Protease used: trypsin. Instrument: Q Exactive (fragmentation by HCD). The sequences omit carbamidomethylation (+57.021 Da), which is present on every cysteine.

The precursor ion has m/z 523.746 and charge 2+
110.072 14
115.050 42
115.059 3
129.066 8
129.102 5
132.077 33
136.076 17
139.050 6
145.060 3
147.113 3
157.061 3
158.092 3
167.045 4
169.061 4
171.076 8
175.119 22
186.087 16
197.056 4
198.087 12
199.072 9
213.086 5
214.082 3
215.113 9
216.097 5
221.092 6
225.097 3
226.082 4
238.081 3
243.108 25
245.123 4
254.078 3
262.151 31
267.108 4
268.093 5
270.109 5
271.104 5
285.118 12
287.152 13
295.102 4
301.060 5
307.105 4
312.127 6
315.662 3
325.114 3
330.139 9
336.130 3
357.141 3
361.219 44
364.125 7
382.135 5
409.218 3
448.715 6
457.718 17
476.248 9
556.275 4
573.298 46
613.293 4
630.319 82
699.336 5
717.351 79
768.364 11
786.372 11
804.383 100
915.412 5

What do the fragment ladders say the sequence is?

With a charge of 2+, the precursor at m/z 523.746 amounts to 1045.477 Da as a neutral molecule.

Start at 19.018 (water plus a proton) and follow the y series from the C-terminus:
y1 175.119: +156.101 = R
y2 262.151: +87.032 = S
y3 361.219: +99.068 = V
y4 476.248: +115.029 = D
y5 573.298: +97.050 = P
y6 630.319: +57.021 = G
y7 717.351: +87.032 = S
y8 804.383: +87.032 = S
From the final y ion to the whole peptide (MH+): 242.10 = possibly N + Q

b series, reading in from the N-terminus, initial value a proton (1.007):
b ion 115.050: +114.043 = tentatively N, or G + G
b ion 243.108: +128.058 = Q
b ion 330.139: +87.031 = S

Putting the steps together: (114.043 Da)QSSGPDVSR. This is not a full sequence.

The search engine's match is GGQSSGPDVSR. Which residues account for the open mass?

114.043 = GG (calculated 114.043)
Peptide mass: 1045.479 Da (calculated).

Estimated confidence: very strong, 99%
Fragment matches: 115.050 (b2) | 145.060 (int(SG)) | 158.092 (y1-NH3) | 175.119 (y1) | 186.087 (int(GQ)) | 198.087 (int(QS-H2O)) | 213.086 (int(PD)) | 215.113 (a3) | 216.097 (int(QS)) | 225.097 (b3-H2O) | 226.082 (b3-NH3) | 243.108 (b3) | 245.123 (y2-NH3) | 262.151 (y2) | 270.109 (int(GPD)) | 287.152 (y5²⁺) | 312.127 (b4-H2O) | 315.662 (y6²⁺) | 330.139 (b4) | 357.141 (int(SGPD)) | 361.219 (y3) | 457.718 (y9-H2O²⁺) | 476.248 (y4) | 556.275 (y5-NH3) | 573.298 (y5) | 613.293 (y6-NH3) | 630.319 (y6) | 699.336 (y7-H2O) | 717.351 (y7) | 786.372 (y8-H2O) | 804.383 (y8) | 915.412 (y9-NH3)